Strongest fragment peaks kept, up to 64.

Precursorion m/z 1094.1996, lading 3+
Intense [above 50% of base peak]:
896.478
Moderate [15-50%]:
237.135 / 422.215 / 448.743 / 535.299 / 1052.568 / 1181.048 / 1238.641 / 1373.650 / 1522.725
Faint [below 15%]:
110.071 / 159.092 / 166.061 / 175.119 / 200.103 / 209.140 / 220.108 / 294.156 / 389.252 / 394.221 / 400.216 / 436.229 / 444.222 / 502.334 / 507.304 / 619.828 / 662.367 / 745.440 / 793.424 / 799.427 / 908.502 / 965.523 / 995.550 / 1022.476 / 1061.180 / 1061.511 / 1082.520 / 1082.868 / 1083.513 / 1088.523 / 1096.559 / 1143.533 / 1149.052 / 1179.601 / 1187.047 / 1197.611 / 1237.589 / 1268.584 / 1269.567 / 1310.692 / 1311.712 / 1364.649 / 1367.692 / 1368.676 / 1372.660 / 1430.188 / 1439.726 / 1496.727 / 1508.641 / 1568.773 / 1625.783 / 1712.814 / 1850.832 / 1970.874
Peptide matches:
#1 VHGQLPLYGMTIEESEEEWGVPHC[Carbamidomethyl]LTLR	0.99
PTMs: carbamidomethylation on C24
Share of listed intensity explained: 80%
Bonds covered: 25 of 27
Measured neutral mass: 3279.577 Da
Order not fixed by the main ion series: P6-L7, T26-L27
What each peak is:
imm. H: 110.071
imm. W: 159.092
y1: 175.119
a2: 209.140
b2: 237.135
b3: 294.156
y3: 389.252
a4: 394.221
y6++: 400.216
b4: 422.215
internal HGQL: 436.229
y7++: 448.743
y4: 502.334
a5: 507.304
b5: 535.299
y10++: 619.828
y5: 662.367
b7: 745.440
y6: 799.427
y7: 896.478
b8: 908.502
b9: 965.523
y8: 995.550
y9: 1052.568
y27+++: 1061.180
y27+++ iso1: 1061.511
p-NH3+++: 1088.523
b10: 1096.559
b20++: 1143.533
b11-H2O: 1179.601
y20++: 1187.047
b11: 1197.611
y10: 1238.641
y21++: 1268.584
b12: 1310.692
y23-H2O++: 1364.649
y11: 1367.692
y23++: 1373.650
y24++: 1430.188
b13: 1439.726
y12: 1496.727
y26++: 1522.725
b14: 1568.773
y13: 1625.783
y14: 1712.814
y16: 1970.874

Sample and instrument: The sample comes from Mus musculus. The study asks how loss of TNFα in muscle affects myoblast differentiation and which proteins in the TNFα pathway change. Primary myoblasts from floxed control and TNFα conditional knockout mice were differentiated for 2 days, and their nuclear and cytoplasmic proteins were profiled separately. Digestion enzyme: trypsin. The mass spectrometer used was Orbitrap Exploris 480, with HCD as the fragmentation method.